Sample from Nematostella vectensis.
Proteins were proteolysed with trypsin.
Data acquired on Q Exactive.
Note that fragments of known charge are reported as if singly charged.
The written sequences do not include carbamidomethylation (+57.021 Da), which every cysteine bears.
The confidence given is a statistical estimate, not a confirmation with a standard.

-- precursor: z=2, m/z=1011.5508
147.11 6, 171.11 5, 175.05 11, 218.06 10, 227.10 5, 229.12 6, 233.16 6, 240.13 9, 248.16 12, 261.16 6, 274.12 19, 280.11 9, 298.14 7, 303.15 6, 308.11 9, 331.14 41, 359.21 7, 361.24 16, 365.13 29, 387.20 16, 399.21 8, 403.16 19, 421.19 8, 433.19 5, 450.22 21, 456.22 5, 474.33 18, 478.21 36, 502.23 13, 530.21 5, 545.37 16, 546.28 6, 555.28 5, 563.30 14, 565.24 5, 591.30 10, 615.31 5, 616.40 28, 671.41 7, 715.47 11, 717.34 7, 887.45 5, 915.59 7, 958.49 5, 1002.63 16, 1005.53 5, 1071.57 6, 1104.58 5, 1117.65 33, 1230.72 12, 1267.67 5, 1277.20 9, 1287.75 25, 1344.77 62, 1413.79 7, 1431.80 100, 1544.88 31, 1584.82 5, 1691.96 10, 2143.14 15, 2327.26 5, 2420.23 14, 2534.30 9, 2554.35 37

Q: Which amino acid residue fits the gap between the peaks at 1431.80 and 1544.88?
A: It works out to 113.08, which fits leucine or isoleucine (L/I) (residue mass 113.08).

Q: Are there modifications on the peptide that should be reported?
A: No modification to report.

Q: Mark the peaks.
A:
147.11	y1
248.16	y2
361.24	y3
474.33	y4
545.37	y5
616.40	y6
715.47	y7
915.59	y9
1117.65	y11
1230.72	y12
1287.75	y13
1344.77	y14
1431.80	y15
1544.88	y16
1691.96	y17
171.11	b2
331.14	b3
478.21	b4
591.30	b5
1413.79	y15-H2O
717.34	b7-H2O
887.45	b9-H2O
303.15	a3
450.22	a4
563.30	a5
218.06	internal-GC
229.12	internal-LD
233.16	internal-FL-CO
261.16	internal-FL
280.11	internal-CF-CO
308.11	internal-CF
365.13	internal-GCF
421.19	internal-CFL

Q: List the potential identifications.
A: IGCFLSGGLDSSLVAALLTK [very high, 99%]

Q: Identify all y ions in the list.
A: y1, y2, y3, y4, y5, y6, y7, y9, y11, y12, y13, y14, y15, y16 and y17.

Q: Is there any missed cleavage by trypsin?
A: It has none.

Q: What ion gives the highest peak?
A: The peak at m/z 1431.80 is the ion y15, which here means the last 15 residues (SGGLDSSLVAALLTK), charge 1+.

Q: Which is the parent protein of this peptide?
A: Asparagine synthetase [glutamine-hydrolyzing] (NEMVEDRAFT_v1g163815, A7RXD3), residues 250 to 269.